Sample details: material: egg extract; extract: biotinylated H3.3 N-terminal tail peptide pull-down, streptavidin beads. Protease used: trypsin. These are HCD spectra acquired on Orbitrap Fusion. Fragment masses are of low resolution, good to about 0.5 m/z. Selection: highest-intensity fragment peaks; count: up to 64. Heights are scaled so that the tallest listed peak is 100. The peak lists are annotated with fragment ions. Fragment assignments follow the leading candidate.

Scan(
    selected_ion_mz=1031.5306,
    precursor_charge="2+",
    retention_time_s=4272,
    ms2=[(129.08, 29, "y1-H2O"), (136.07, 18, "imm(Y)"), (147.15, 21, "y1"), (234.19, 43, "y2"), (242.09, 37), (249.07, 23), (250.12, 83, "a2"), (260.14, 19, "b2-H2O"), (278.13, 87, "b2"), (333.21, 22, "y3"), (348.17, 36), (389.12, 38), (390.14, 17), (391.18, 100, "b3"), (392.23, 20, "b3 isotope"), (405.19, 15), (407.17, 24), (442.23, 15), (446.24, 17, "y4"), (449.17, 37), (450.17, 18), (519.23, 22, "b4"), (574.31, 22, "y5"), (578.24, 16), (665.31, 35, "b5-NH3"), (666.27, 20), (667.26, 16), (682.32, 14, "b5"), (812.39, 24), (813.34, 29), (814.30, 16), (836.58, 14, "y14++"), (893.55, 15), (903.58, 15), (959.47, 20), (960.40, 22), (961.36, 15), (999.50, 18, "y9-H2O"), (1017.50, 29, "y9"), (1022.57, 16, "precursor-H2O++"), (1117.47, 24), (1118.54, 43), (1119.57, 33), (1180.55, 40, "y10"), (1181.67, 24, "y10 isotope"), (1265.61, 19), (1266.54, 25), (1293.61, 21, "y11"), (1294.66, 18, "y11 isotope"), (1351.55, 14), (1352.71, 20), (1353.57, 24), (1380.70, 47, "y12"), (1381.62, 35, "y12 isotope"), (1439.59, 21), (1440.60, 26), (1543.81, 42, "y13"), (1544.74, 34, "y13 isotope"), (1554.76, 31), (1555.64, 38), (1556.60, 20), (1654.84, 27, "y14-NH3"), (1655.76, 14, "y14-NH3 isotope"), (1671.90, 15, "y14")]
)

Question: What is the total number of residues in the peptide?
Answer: 17 amino acid residues.

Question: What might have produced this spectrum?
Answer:
- NYLQYSLYDQAEKLVSK: 0.99

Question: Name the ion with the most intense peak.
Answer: m/z 391.18 = b3; the first 3 residues (NYL), charge 1+.

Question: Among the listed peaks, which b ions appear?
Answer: b2, b3, b4 and b5.